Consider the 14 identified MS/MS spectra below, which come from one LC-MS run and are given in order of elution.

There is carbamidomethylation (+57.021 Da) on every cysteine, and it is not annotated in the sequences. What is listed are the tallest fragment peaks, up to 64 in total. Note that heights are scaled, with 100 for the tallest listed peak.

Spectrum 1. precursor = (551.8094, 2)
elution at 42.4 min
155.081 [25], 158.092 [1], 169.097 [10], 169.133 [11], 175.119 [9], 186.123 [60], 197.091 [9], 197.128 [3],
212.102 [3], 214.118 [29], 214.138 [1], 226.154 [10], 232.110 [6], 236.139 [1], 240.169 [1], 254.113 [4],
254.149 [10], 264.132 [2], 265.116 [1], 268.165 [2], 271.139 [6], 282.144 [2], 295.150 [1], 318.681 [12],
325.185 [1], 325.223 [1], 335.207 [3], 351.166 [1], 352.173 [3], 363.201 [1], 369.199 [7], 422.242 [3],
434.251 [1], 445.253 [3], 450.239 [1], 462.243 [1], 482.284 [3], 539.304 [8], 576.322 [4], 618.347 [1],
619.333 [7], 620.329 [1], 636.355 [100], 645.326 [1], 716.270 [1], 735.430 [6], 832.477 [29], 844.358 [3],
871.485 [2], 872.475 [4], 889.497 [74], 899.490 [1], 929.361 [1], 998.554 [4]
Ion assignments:
175.119 → y1
369.199 → y3
482.284 → y4
539.304 → y5
636.355 → y6
318.681 → y6++
735.430 → y7
832.477 → y8
889.497 → y9
445.253 → y9++
214.118 → b2
271.139 → b3
158.092 → y1-NH3
295.150 → y2-NH3
352.173 → y3-NH3
619.333 → y6-NH3
872.475 → y9-NH3
197.091 → b2-NH3
254.113 → b3-NH3
351.166 → b4-NH3
186.123 → a2
155.081 → internal-GP
169.133 → internal-PV-CO
197.128 → internal-PV
254.149 → internal-VGP
268.165 → internal-PGI
325.185 → internal-PGIG
462.243 → internal-PGIGH
Proposed sequence: NVGPVPGIGHR
Assignment confidence: 0.99
Mods: none; Bond coverage: 8 of 10; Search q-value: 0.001

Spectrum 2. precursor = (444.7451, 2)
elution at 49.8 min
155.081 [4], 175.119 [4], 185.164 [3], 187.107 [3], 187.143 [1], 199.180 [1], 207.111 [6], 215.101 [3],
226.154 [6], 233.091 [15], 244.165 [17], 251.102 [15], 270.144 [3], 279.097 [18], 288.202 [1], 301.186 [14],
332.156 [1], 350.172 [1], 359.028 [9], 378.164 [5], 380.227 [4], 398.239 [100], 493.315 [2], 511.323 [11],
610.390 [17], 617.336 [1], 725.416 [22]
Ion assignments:
244.165 → y2
301.186 → y3
398.239 → y4
511.323 → y5
610.390 → y6
725.416 → y7
279.097 → b2
378.164 → b3
226.154 → y2-H2O
380.227 → y4-H2O
251.102 → a2
350.172 → a3
155.081 → internal-PG
187.107 → internal-DV-CO
215.101 → internal-DV
Proposed sequence: YDVIPGPK
Assignment confidence: 0.99
Mods: none; Bond coverage: 6 of 7; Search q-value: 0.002

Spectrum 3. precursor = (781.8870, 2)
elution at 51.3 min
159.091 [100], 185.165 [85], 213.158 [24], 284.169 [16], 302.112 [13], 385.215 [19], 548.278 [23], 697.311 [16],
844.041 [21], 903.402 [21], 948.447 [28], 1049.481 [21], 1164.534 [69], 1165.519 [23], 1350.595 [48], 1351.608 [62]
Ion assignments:
284.169 → y2
385.215 → y3
548.278 → y4
948.447 → y8
1049.481 → y9
1350.595 → y11
213.158 → b2
185.165 → a2
302.112 → internal-WD
159.091 → imm. W
1351.608 → y11 isotope
Proposed sequence: IVWDTSNQAYTHK
Assignment confidence: 0.99
Mods: none; Bond coverage: 6 of 12; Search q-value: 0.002

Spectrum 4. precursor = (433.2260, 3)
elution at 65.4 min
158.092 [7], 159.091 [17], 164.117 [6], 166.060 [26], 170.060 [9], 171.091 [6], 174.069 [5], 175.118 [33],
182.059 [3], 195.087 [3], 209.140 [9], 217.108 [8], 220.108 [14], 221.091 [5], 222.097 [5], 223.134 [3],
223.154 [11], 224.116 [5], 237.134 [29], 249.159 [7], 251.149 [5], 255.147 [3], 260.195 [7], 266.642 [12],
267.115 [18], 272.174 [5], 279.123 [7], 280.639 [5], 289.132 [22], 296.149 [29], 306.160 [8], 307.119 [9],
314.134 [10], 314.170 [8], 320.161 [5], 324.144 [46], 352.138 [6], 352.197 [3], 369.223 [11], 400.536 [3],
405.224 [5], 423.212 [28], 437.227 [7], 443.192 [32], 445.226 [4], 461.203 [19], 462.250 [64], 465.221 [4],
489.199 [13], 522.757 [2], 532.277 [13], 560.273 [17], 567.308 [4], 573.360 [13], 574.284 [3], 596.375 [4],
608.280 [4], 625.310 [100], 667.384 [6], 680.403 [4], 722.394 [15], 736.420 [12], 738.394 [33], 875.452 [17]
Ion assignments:
175.118 → y1
306.160 → y2
405.224 → y3
462.250 → y4
625.310 → y5
738.394 → y6
875.452 → y7
237.134 → b2
423.212 → b3
560.273 → b4
280.639 → b4++
158.092 → y1-NH3
289.132 → y2-NH3
445.226 → y4-NH3
608.280 → y5-NH3
522.757 → y8-NH3++
209.140 → a2
532.277 → a4
221.091 → internal-YG
223.154 → internal-HI-CO
251.149 → internal-HI
296.149 → internal-HW-CO
320.161 → internal-YGV
324.144 → internal-HW
437.227 → internal-WHI
461.203 → internal-HWH
574.284 → internal-HWHI
159.091 → imm. W
Proposed sequence: VHWHIYGVMR
Assignment confidence: 0.99
Mods: none; Bond coverage: 8 of 9; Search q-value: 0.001

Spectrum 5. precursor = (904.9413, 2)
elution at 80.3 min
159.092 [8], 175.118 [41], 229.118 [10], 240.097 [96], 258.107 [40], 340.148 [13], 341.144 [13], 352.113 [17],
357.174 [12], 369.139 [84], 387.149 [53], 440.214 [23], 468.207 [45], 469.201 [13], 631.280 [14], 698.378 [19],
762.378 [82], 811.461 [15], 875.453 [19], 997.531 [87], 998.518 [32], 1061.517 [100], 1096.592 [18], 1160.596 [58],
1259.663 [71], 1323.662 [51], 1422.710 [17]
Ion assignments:
175.118 → y1
762.378 → y6
875.453 → y7
1061.517 → y9
1160.596 → y10
1323.662 → y11
1422.710 → y12
258.107 → b2
387.149 → b3
698.378 → y6-CH4SO
811.461 → y7-CH4SO
997.531 → y9-CH4SO
1096.592 → y10-CH4SO
1259.663 → y11-CH4SO
240.097 → b2-H2O
369.139 → b3-H2O
468.207 → b4-H2O
469.201 → b4-NH3
631.280 → b5-H2O
229.118 → internal-EV
357.174 → internal-QEV
Proposed sequence: EQEVYVGELPLM[Oxidation]TER
Assignment confidence: 0.99
Mods: oxidation on M12; Bond coverage: 8 of 14; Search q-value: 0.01

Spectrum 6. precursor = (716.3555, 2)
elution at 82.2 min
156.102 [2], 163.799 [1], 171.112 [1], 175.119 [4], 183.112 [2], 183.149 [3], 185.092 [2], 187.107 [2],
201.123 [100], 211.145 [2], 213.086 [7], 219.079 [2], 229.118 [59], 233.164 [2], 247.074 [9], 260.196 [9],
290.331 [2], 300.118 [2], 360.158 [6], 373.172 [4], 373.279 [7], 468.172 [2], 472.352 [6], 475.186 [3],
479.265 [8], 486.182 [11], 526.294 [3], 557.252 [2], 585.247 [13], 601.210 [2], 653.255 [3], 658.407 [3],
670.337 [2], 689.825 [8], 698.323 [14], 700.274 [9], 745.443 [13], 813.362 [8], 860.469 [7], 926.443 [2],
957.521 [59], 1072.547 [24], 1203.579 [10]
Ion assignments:
260.196 → y2
373.279 → y3
472.352 → y4
745.443 → y7
860.469 → y8
957.521 → y9
479.265 → y9++
1072.547 → y10
1203.579 → y11
229.118 → b2
360.158 → b3
475.186 → b4
201.123 → a2
185.092 → internal-DP-CO
213.086 → internal-DP
219.079 → internal-MD-CO
247.074 → internal-MD
373.172 → internal-TGDV
486.182 → internal-PDTGD
585.247 → internal-PDTGDV
Proposed sequence: DLMDPDTGDVILK
Assignment confidence: 0.99
Mods: none; Bond coverage: 8 of 12; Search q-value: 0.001

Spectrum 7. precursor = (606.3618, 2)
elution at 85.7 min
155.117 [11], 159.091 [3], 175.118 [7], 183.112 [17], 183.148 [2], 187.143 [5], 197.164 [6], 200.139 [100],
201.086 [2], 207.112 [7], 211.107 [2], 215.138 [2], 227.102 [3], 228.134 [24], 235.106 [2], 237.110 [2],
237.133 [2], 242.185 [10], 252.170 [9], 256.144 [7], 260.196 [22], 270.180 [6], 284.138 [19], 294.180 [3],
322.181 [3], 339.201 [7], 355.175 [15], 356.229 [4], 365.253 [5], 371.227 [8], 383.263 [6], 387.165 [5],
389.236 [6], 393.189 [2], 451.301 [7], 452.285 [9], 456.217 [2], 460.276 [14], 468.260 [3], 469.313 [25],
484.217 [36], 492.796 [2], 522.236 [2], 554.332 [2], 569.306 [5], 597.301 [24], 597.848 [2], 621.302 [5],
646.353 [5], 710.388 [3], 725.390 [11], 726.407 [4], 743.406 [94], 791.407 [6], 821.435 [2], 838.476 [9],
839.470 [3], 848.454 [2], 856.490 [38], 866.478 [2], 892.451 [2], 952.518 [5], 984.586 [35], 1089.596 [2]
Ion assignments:
260.196 → y2
389.236 → y3
460.276 → y4
646.353 → y5
743.406 → y6
856.490 → y7
984.586 → y8
492.796 → y8++
228.134 → b2
356.229 → b3
469.313 → b4
952.518 → b8
242.185 → y2-H2O
371.227 → y3-H2O
725.390 → y6-H2O
838.476 → y7-H2O
839.470 → y7-NH3
211.107 → b2-NH3
339.201 → b3-NH3
451.301 → b4-H2O
452.285 → b4-NH3
200.139 → a2
597.848 → precursor-NH3++
201.086 → internal-AE
256.144 → internal-PW-CO
284.138 → internal-PW
355.175 → internal-PWA
387.165 → internal-WAE
468.260 → internal-LPWA
484.217 → internal-PWAE
597.301 → internal-PWAEI
159.091 → imm. W
Proposed sequence: NIKLPWAEIK
Assignment confidence: 0.99
Mods: none; Bond coverage: 7 of 9; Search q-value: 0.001

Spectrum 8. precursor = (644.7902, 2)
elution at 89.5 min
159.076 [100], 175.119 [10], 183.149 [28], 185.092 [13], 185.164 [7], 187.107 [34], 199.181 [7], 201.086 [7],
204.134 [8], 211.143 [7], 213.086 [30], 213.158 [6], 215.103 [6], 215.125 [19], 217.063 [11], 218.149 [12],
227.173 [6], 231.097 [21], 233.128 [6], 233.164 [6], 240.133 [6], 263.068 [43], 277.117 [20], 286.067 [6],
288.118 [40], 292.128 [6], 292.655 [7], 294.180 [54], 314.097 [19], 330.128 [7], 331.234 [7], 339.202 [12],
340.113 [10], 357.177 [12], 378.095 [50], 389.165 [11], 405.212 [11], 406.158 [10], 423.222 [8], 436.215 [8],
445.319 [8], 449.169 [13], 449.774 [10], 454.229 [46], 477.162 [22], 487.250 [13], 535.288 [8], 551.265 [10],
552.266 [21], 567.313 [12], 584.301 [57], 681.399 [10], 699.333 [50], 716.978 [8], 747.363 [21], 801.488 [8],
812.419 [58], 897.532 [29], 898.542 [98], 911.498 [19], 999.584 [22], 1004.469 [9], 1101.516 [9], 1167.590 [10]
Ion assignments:
294.180 → y2
423.222 → y3
552.266 → y4
699.333 → y5
812.419 → y6
263.068 → b2
378.095 → b3
477.162 → b4
405.212 → y3-H2O
314.097 → b3-CH4SO
449.169 → a4
330.128 → internal-DDV
406.158 → internal-FEE
Proposed sequence: M[Oxidation]DDVIFEEFK
Assignment confidence: 0.99
Mods: oxidation on M1; Bond coverage: 7 of 9; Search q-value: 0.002

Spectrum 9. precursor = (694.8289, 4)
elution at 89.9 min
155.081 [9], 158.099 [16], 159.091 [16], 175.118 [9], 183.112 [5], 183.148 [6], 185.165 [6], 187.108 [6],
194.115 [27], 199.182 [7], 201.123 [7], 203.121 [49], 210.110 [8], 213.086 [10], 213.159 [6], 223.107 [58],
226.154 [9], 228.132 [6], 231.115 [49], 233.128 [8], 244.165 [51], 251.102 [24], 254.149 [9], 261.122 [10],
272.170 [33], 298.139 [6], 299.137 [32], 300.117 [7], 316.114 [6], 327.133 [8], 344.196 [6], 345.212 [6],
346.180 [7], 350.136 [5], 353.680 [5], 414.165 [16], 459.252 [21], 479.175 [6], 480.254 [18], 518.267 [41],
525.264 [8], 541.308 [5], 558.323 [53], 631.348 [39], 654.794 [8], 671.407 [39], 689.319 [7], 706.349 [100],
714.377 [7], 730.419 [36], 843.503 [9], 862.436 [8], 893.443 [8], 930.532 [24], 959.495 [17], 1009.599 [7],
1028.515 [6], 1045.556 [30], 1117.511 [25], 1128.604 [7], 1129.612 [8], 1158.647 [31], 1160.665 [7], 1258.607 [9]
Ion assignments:
244.165 → y2
345.212 → y3
459.252 → y4
558.323 → y5
671.407 → y6
893.443 → y16++
251.102 → b2
414.165 → b3
226.154 → y2-H2O
223.107 → a2
316.114 → internal-GEE
350.136 → internal-YGE
479.175 → internal-YGEE
159.091 → imm. W
Proposed sequence: SYYYGEEVGYWNHGDTALIVNTPK
Assignment confidence: 0.90
Mods: none; Bond coverage: 8 of 23; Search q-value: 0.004

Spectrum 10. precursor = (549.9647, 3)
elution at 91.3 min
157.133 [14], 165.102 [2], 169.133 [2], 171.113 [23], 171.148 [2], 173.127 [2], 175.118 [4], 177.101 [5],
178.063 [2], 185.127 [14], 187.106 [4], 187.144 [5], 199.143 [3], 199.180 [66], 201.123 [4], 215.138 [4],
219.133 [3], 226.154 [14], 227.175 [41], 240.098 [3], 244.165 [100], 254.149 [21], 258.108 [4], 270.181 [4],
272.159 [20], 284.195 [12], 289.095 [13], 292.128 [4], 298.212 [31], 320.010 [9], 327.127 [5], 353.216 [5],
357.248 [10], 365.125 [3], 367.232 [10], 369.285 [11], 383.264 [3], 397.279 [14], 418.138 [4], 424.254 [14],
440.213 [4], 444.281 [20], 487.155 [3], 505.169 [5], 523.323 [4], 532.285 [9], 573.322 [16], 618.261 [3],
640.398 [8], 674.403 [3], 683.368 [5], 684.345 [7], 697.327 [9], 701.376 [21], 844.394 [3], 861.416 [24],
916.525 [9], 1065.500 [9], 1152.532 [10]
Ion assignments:
244.165 → y2
357.248 → y3
444.281 → y4
573.322 → y5
701.376 → y6
861.416 → y7
1065.500 → y9
1152.532 → y10
227.175 → b2
298.212 → b3
397.279 → b4
640.398 → b7
226.154 → y2-H2O
683.368 → y6-H2O
199.180 → a2
369.285 → a4
157.133 → internal-IA-CO
171.113 → internal-AV
171.148 → internal-VV-CO
173.127 → internal-SL-CO
185.127 → internal-IA
187.106 → internal-VS
199.143 → internal-VV
201.123 → internal-SL
240.098 → internal-QE-H2O
258.108 → internal-QE
270.181 → internal-AVV
284.195 → internal-IAV
289.095 → internal-CQ
292.128 → internal-SGF
365.125 → internal-GFC
383.264 → internal-IAVV
418.138 → internal-CQE
505.169 → internal-CQES
Proposed sequence: LIAVVSGFCQESLPK
Assignment confidence: 0.99
Mods: only the fixed ones; Bond coverage: 12 of 14; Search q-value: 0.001

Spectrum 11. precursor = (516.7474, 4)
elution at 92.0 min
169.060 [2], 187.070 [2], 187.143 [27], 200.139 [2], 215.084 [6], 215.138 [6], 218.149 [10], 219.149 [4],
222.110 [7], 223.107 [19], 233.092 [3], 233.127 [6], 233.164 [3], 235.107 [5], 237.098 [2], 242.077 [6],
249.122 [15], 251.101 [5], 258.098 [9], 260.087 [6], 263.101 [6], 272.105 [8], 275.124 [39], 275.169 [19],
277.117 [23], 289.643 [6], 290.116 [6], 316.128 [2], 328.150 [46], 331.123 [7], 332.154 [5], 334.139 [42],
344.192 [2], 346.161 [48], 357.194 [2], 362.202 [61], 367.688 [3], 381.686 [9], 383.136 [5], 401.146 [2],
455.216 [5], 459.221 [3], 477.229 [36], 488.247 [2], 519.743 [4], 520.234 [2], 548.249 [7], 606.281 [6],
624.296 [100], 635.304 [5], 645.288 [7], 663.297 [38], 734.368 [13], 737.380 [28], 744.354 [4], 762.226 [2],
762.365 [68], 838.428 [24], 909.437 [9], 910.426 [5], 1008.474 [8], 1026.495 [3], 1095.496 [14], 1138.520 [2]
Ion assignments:
218.149 → y2
275.169 → y3
362.202 → y4
477.229 → y5
624.296 → y6
737.380 → y7
838.428 → y8
1026.495 → y10
275.124 → b2
346.161 → b3
222.110 → b4++
606.281 → b5
663.297 → b6
332.154 → b6++
762.365 → b7
381.686 → b7++
909.437 → b8
455.216 → b8++
519.743 → b9++
1095.496 → b10
548.249 → b10++
200.139 → y2-H2O
344.192 → y4-H2O
459.221 → y5-H2O
1008.474 → y10-H2O
328.150 → b3-H2O
645.288 → b6-H2O
744.354 → b7-H2O
635.304 → a6
734.368 → a7
169.060 → internal-EG-H2O
187.070 → internal-EG
187.143 → internal-TI-CO
215.084 → internal-MT-H2O
215.138 → internal-TI
233.092 → internal-MT
235.107 → internal-FD-CO
242.077 → internal-DSG-H2O
249.122 → internal-FE-CO
260.087 → internal-DSG
263.101 → internal-FD
272.105 → internal-GMT-H2O
277.117 → internal-FE
290.116 → internal-GMT
316.128 → internal-FEG-H2O
331.123 → internal-DSGA
334.139 → internal-FEG
Proposed sequence: HHAPYGVFEGMTIFDSGAK
Assignment confidence: 0.99
Mods: none; Bond coverage: 16 of 18; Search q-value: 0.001

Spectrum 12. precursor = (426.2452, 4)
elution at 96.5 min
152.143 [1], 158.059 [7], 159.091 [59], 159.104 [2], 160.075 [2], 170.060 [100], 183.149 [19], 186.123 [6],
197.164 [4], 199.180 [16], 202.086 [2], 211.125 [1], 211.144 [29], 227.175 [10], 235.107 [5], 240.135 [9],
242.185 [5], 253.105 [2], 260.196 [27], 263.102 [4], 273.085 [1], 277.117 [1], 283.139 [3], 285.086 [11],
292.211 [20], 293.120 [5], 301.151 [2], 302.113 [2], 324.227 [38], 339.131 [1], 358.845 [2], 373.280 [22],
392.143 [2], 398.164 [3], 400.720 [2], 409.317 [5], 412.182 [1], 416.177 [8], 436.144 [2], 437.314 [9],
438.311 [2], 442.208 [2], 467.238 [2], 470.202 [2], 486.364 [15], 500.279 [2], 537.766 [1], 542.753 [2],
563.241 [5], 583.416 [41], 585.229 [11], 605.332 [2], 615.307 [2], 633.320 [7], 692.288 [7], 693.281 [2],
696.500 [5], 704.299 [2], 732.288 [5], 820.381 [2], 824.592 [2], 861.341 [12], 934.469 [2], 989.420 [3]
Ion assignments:
260.196 → y2
373.280 → y3
486.364 → y4
583.416 → y5
292.211 → y5++
696.500 → y6
824.592 → y7
302.113 → b2
242.185 → y2-H2O
470.202 → b4-NH3
585.229 → b5-NH3
293.120 → b5-NH3++
861.341 → b7-NH3
301.151 → internal-DGK
324.227 → internal-LPL
392.143 → internal-DFE
416.177 → internal-DGKD
437.314 → internal-LPLL
159.091 → imm. W
Proposed sequence: WDGKDFEKLPLLIK
Assignment confidence: 0.99
Mods: none; Bond coverage: 7 of 13; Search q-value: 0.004

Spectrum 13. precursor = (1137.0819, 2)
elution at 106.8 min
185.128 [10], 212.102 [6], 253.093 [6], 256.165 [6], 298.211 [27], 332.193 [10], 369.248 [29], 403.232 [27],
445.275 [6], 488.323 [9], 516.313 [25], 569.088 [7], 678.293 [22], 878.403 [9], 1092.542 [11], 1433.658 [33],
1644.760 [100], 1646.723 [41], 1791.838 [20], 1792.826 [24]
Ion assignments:
678.293 → y7
878.403 → y9
1092.542 → y11
1433.658 → y14
1644.760 → y16
1791.838 → y17
185.128 → b2
298.211 → b3
212.102 → internal-PN
332.193 → internal-IAF
369.248 → internal-AIIA
445.275 → internal-IIAF
1792.826 → y17 isotope
Proposed sequence: LAIIAFPNPEDTITVGTAGCGR
Assignment confidence: 0.90
Mods: only the fixed ones; Bond coverage: 8 of 21; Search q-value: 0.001

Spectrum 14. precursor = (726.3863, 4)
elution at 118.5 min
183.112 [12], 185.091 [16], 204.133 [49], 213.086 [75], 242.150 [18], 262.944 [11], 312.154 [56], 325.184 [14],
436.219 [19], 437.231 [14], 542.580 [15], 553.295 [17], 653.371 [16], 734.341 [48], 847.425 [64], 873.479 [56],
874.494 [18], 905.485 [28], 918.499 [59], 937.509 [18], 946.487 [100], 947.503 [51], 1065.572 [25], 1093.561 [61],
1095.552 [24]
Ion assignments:
204.133 → y2
436.219 → y4
873.479 → y8
734.341 → b6
847.425 → b7
946.487 → b8
1093.561 → b9
918.499 → a8
1065.572 → a9
185.091 → internal-PD-CO
213.086 → internal-PD
312.154 → internal-PDV
325.184 → internal-PQV
Proposed sequence: IYDRGELVFPDVIEVFHPQVITMGK
Assignment confidence: 0.90
Mods: none; Bond coverage: 7 of 24; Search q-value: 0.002

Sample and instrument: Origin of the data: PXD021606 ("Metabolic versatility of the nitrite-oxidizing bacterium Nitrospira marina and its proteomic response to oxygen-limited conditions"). Source organism: Nitrospira marina Nb-295. Nitrospira marina Nb-295 genome was analysed and its physiology tested; the proteome was compared between cultures grown at atmospheric O2 (~200 µM) and O2-limiting conditions (~5.6 µM). Cells were harvested in exponential growth from replicate cultures of each treatment and analysed by shotgun proteomics with spectral counting. Filtered fixed cells lysed in SDS buffer; tube-gel trypsin digestion with reduction/alkylation; nanoLC C18 160 min gradient on Q Exactive Orbitrap, data-dependent top 15 MS/MS, m/z 380-1580. Sample conditions: strain: Nb-295; material: cells. Peptides were produced with trypsin as the protease. Instrument used: Q Exactive.